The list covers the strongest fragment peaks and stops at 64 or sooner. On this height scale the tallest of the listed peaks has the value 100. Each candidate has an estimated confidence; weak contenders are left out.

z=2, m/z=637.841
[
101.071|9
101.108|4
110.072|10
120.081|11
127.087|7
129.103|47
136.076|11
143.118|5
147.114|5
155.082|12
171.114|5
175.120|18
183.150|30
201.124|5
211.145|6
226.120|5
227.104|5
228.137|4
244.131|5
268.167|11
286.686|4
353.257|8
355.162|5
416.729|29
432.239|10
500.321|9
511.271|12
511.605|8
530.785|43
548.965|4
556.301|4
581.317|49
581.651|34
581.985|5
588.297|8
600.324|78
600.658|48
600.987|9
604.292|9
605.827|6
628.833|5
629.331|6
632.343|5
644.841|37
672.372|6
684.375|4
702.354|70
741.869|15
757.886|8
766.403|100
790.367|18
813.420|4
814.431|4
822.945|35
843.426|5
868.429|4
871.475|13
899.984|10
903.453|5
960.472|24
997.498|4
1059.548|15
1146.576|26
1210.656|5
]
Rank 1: KSVGLWGDAWR (confidence 90%)
Mods: none; Taxon: Acididesulfobacillus acetoxydans
Ion assignments: 101.108 (a1); 175.120 (y1); 432.239 (y3); 604.292 (y5); 628.833 (parent-H2O++); 629.331 (parent-NH3++); 790.367 (y6); 903.453 (y7); 960.472 (y8); 1059.548 (y9); 1146.576 (y10)

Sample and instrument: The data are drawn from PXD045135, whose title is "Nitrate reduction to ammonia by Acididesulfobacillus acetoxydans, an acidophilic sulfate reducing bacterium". The origin of the sample is Acididesulfobacillus acetoxydans. For digestion, trypsin was used. Instrument = Orbitrap Exploris 480; fragmentation = HCD.